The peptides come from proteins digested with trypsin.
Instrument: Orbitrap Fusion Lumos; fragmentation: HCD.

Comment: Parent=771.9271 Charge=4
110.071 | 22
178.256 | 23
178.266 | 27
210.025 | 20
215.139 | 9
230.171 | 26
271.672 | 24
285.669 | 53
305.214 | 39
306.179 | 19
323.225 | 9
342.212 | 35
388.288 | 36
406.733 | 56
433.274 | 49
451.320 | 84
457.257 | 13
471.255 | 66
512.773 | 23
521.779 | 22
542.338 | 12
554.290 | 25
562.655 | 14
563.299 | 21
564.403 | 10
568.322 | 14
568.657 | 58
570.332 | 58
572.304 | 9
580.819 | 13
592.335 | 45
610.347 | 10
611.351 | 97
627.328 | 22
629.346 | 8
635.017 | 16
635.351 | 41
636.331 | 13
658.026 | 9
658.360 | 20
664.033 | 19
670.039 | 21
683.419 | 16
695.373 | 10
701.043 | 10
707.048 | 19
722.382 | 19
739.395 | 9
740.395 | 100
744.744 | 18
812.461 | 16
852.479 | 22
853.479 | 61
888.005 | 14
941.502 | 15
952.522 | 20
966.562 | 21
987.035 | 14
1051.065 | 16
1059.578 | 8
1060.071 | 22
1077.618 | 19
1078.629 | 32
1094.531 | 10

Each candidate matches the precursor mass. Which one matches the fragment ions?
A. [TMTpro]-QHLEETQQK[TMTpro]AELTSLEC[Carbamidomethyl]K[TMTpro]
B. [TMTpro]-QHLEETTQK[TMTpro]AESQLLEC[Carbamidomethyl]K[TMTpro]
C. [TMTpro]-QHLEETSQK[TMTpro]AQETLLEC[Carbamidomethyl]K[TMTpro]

B.

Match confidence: 99%
Identified fragments:
mz,ion
110.071,H immonium
285.669,b2++
305.214,whole tag
306.179,y2++
342.212,b3++
406.733,b4++
433.274,b1
451.320,y1
471.255,b5++
512.773,b6-H2O++
521.779,b6++
542.338,a2
563.299,b7-H2O++
568.657,b9+++
570.332,b2
572.304,b7++
592.335,b10+++
611.351,y2
627.328,b8-H2O++
635.351,b11+++
636.331,b8++
683.419,b3
707.048,b13+++
722.382,y3-H2O
740.395,y3
744.744,b14+++
812.461,b4
852.479,b9++
853.479,y4
888.005,b10++
941.502,b5
952.522,b11++
966.562,y5
987.035,b12-H2O++
1051.065,b13-H2O++
1060.071,b13++